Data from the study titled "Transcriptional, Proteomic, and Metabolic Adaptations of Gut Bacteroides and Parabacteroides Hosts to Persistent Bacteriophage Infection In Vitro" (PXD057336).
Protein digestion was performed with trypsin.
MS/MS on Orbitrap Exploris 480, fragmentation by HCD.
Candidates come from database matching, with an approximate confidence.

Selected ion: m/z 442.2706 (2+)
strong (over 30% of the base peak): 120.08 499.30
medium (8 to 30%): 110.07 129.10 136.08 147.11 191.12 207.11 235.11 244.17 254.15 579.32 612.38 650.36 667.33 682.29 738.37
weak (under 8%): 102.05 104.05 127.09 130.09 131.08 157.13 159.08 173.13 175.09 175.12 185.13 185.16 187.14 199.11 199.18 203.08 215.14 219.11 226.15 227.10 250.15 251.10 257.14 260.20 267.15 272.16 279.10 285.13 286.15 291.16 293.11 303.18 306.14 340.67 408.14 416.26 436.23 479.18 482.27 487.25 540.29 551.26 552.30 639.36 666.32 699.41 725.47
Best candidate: GTLIPVQR, 98%
PTMs: none
Formula: C39H70N12O11
Monoisotopic mass: 882.5287 Da
Precursor mass error: -2.3 ppm
Backbone bonds with an ion: 5 of 7
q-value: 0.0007
Measured neutral mass: 882.527 Da
Interpreted peaks:
499.30 → y4
254.15 → b3-18
244.17 → a3
612.38 → y5
175.12 → y1
250.15 → y4^2
272.16 → b3
725.47 → y6
286.15 → y2-17
159.08 → b2
482.27 → y4-17
131.08 → a2
303.18 → y2